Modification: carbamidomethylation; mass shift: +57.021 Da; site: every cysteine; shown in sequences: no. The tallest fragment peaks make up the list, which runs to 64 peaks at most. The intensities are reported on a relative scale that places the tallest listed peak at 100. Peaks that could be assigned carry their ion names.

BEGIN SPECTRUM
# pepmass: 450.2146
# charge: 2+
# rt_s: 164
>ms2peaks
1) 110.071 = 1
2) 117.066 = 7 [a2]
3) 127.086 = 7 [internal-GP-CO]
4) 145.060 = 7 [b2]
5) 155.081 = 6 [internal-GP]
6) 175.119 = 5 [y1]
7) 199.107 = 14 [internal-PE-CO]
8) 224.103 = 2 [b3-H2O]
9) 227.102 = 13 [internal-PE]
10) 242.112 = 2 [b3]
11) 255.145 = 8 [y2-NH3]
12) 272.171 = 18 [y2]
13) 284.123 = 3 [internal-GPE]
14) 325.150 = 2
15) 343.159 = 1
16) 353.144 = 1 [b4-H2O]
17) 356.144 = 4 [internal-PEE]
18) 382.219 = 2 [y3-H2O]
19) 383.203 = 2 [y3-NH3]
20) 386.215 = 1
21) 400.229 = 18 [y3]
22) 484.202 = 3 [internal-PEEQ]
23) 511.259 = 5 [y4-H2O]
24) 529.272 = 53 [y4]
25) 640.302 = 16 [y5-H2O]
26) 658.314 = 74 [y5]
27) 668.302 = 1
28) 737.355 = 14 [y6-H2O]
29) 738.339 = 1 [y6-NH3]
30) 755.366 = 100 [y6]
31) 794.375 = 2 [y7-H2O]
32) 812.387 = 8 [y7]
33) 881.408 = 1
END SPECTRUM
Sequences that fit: {"SGPEEQPR": "almost certain"}
Monoisotopic mass: 898.4145 Da | Error: +0.2 ppm | Bonds covered: 7 of 7 | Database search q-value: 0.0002 | Order taken from the database: none

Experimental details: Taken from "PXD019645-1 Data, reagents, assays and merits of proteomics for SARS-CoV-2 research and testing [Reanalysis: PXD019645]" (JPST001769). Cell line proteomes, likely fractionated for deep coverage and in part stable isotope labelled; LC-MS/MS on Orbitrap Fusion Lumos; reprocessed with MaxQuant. The digestion used trypsin. These spectra were measured on Orbitrap Fusion Lumos.